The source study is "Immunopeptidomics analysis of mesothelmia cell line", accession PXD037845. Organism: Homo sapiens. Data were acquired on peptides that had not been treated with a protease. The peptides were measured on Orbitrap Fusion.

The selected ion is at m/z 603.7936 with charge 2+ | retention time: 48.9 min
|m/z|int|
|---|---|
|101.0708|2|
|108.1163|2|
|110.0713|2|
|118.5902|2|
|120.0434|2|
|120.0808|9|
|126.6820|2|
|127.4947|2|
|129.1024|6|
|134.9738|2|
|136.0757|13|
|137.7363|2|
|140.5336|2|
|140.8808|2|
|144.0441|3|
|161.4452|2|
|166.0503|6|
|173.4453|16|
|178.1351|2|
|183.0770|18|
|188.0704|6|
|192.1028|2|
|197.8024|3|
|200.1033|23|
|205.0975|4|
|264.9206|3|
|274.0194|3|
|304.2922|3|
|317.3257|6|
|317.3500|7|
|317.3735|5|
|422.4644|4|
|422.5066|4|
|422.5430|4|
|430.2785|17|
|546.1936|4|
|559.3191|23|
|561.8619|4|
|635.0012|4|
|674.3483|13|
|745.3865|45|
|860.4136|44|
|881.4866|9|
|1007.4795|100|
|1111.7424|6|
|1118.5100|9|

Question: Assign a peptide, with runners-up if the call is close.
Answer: AQFDADELRAA
How sure: high

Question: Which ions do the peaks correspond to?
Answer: 430.2785 y4, 559.3191 y5, 674.3483 y6, 745.3865 y7, 860.4136 y8, 1007.4795 y9, 200.1033 b2, 1118.5100 y10-NH3, 183.0770 b2-NH3, 101.0708 Q immonium, 120.0808 F immonium

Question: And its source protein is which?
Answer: Annexin A1 (ANXA1, P04083), residues 116 to 126.